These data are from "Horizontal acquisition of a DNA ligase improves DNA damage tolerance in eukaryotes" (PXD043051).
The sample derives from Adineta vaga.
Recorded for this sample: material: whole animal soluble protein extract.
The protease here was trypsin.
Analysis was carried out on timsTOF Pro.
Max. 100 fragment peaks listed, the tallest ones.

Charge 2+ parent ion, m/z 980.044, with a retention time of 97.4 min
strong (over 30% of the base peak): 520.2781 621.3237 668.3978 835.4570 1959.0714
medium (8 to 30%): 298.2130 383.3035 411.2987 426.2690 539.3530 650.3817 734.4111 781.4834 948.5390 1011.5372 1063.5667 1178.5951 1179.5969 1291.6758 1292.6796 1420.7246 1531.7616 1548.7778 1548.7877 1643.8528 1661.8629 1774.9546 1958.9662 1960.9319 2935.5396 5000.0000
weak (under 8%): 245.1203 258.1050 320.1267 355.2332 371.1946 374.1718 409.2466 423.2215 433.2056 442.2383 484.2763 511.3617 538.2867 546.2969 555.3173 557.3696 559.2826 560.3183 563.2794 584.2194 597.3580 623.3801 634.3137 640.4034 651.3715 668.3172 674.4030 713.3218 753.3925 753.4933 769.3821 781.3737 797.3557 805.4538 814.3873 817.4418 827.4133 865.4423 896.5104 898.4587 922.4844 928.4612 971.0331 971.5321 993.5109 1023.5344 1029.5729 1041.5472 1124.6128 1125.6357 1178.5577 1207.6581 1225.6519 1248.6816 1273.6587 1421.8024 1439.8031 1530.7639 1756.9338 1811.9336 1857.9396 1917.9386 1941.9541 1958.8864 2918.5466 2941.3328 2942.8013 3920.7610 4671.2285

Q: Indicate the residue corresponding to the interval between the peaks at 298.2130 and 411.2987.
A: Observed 113.0857, residue mass 113.0841, matched to leucine or isoleucine (L/I).

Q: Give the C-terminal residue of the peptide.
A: K, that is, lysine.

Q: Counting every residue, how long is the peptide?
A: Number of residues: 17.

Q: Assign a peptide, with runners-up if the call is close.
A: LALLQEIDDLTLTPFEK (prob. 99%)

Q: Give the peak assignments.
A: 298.2130: b3+, 355.2332: internal LLQ, 371.1946: internal LQE, 374.1718: internal PFE, 383.3035: a4+, 411.2987: b4+, 423.2215: y3+, 426.2690: internal ALLQ, 484.2763: internal LLQE, 511.3617: a5+, 520.2781: y4+, 539.3530: b5+, 621.3237: y5+, 640.4034: a6+, 650.3817: b6-H2O+, 651.3715: b6-NH3+, 668.3978: b6+, 734.4111: y6+, 781.4834: b7+, 817.4418: y7-H2O+, 835.4570: y7+, 896.5104: b8+, 948.5390: y8+, 971.0331: p-H2O++, 971.5321: p-NH3++, 1011.5372: b9+, 1063.5667: y9+, 1124.6128: b10+, 1178.5951: y10+, 1179.5969: y10+ isotope, 1207.6581: b11-H2O+, 1273.6587: y11-H2O+, 1291.6758: y11+, 1420.7246: y12+, 1421.8024: b13-H2O+, 1439.8031: b13+, 1530.7639: y13-H2O+, 1531.7616: y13-NH3+, 1548.7778: y13+, 1643.8528: y14-H2O+, 1661.8629: y14+, 1756.9338: y15-H2O+, 1774.9546: y15+, 1959.0714: p+

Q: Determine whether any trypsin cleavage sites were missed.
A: There are none.